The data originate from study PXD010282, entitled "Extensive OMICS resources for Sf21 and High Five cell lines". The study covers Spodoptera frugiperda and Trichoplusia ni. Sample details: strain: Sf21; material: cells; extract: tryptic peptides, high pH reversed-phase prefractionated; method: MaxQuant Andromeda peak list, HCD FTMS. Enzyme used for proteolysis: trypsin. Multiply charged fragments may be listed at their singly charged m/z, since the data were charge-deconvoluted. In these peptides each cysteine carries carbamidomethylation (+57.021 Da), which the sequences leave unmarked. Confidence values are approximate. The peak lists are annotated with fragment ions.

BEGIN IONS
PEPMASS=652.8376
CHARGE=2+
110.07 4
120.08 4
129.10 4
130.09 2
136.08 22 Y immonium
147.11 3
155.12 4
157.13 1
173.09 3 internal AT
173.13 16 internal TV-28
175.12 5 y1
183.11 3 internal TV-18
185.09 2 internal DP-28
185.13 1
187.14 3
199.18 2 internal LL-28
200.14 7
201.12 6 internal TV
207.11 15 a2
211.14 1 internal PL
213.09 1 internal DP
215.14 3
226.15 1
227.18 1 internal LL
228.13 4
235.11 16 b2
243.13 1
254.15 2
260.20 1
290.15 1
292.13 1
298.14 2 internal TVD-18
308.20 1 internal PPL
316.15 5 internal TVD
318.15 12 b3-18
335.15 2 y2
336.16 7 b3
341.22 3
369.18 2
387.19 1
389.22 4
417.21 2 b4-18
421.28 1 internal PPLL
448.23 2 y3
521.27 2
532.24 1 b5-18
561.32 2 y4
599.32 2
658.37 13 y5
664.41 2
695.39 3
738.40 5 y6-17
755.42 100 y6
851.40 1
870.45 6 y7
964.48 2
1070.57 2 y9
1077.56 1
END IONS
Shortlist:
- YATVDPPLLCR (0.99)
Modified residues: only the fixed ones
Formula: C58H93N15O17S
Mass error: +0.9 ppm
Observed mass: 1303.661 Da
Order not fixed by the main ion series: Y1-A2